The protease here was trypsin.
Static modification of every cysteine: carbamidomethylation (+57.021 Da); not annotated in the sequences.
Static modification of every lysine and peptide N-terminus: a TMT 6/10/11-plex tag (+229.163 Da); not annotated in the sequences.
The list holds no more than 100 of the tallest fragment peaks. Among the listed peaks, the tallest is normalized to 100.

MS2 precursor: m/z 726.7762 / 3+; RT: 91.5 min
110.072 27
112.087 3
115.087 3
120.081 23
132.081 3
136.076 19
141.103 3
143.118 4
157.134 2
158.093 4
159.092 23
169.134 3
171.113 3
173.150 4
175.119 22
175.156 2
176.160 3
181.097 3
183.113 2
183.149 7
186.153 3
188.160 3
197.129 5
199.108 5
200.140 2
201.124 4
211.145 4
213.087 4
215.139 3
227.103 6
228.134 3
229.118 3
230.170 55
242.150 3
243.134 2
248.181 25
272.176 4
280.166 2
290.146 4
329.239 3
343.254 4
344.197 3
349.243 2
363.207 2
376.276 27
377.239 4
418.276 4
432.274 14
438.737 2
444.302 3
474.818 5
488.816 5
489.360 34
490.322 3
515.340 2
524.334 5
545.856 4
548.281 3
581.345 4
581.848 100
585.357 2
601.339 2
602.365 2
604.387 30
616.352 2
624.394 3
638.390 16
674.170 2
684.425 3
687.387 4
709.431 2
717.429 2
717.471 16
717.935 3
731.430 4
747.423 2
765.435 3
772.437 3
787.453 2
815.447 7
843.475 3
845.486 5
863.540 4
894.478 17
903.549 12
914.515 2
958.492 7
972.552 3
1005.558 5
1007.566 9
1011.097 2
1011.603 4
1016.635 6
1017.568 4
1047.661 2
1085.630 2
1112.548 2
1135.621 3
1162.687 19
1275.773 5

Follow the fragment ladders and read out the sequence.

Neutral mass 2177.307 Da (precursor m/z 726.7762, 3+).

Start at 19.018 (water plus a proton) and follow the y series from the C-terminus:
y1 376.276: +357.258 = K(+229.16)
y2 489.360: +113.084 = L/I
y3 604.387: +115.027 = D
y4 717.471: +113.084 = L/I
y5 903.549: +186.078 = W
y6 1016.635: +113.086 = L/I
Last y ion to whole peptide (MH+): 1161.68 = residues not identified by this step

b-ion ladder, read starting at the N-terminus, from a single proton (1.007):
b1 377.239: +376.232 = F with the terminal +229.16
b3 863.540: +486.301 = possibly E + K(+229.16) (order not shown)
b5 1047.661: +184.121 = possibly A + L/I (order not shown)
b6 1162.687: +115.026 = D
b7 1275.773: +113.086 = L/I

Together the steps give F[486.301 Da][184.121 Da]DLWLDLK, with each open stretch written as its mass. Any L could be I.

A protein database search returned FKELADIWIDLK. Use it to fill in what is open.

486.301: K[+229.1629]E, 486.300 by calculation
184.121: LA, 184.121 by calculation
Total: 2177.307 Da calculated, 2177.307 Da from the precursor.

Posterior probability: 99%
Peak labels:
ion	m/z
F immonium	120.081
W immonium	159.092
internal DI-CO	201.124
internal EL-CO	215.139
internal DI	229.118
tag ion	230.170
internal EL	243.134
a1	349.243
y1	376.276
b1	377.239
b3^2+	432.274
b4^2+	488.816
y2	489.360
b5^2+	524.334
b6^2+	581.848
y3	604.387
b7^2+	638.390
y4	717.471
b8^2+	731.430
b10^2+	845.486
b3	863.540
y5	903.549
y6	1016.635
b5	1047.661
b6	1162.687
b7	1275.773